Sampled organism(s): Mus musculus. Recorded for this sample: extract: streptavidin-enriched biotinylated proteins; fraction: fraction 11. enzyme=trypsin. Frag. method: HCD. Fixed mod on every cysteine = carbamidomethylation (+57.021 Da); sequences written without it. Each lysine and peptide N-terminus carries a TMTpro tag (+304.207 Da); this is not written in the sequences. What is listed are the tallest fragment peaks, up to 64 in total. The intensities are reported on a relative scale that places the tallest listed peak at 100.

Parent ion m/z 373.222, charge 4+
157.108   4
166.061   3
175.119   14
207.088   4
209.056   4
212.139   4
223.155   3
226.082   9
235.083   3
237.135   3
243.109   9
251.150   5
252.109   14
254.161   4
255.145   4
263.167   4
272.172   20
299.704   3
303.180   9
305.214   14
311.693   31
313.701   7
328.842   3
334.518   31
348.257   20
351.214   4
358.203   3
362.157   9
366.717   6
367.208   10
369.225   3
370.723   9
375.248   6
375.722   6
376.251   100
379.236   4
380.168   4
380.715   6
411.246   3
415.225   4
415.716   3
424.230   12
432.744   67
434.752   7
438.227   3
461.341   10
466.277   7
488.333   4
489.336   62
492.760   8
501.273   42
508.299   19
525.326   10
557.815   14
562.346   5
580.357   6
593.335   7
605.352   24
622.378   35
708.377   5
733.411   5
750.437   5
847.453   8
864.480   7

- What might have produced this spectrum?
  ALHNQPPRPR
ID confidence: 99%

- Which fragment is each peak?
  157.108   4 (y1-H2O)
166.061   3 (?)
175.119   14 (y1)
207.088   4 (?)
209.056   4 (?)
212.139   4 (?)
223.155   3 (internal LH-CO)
226.082   9 (?)
235.083   3 (?)
237.135   3 (?)
243.109   9 (internal NQ)
251.150   5 (internal LH)
252.109   14 (internal HN)
254.161   4 (y2-H2O)
255.145   4 (y2-NH3)
263.167   4 (y4++)
272.172   20 (y2)
299.704   3 (?)
303.180   9 (y5-NH3++)
305.214   14 (intact tag)
311.693   31 (y5++)
313.701   7 (b3++)
328.842   3 (?)
334.518   31 (y8+++)
348.257   20 (a1)
351.214   4 (internal PPR)
358.203   3 (?)
362.157   9 (?)
366.717   6 (?)
367.208   10 (y6-NH3++)
369.225   3 (?)
370.723   9 (b4++)
375.248   6 (?)
375.722   6 (y6++)
376.251   100 (b1)
379.236   4 (?)
380.168   4 (internal HNQ)
380.715   6 (?)
411.246   3 (y3-NH3)
415.225   4 (?)
415.716   3 (?)
424.230   12 (y7-NH3++)
432.744   67 (y7++)
434.752   7 (b5++)
438.227   3 (?)
461.341   10 (a2)
466.277   7 (?)
488.333   4 (?)
489.336   62 (b2)
492.760   8 (y8-NH3++)
501.273   42 (y8++)
508.299   19 (y4-NH3)
525.326   10 (y4)
557.815   14 (y9++)
562.346   5 (?)
580.357   6 (?)
593.335   7 (?)
605.352   24 (y5-NH3)
622.378   35 (y5)
708.377   5 (?)
733.411   5 (y6-NH3)
750.437   5 (y6)
847.453   8 (y7-NH3)
864.480   7 (y7)

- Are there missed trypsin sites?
  None.

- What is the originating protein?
  Ubiquitin-like modifier-activating enzyme 1 (Uba1, Q02053), residues 341 to 350.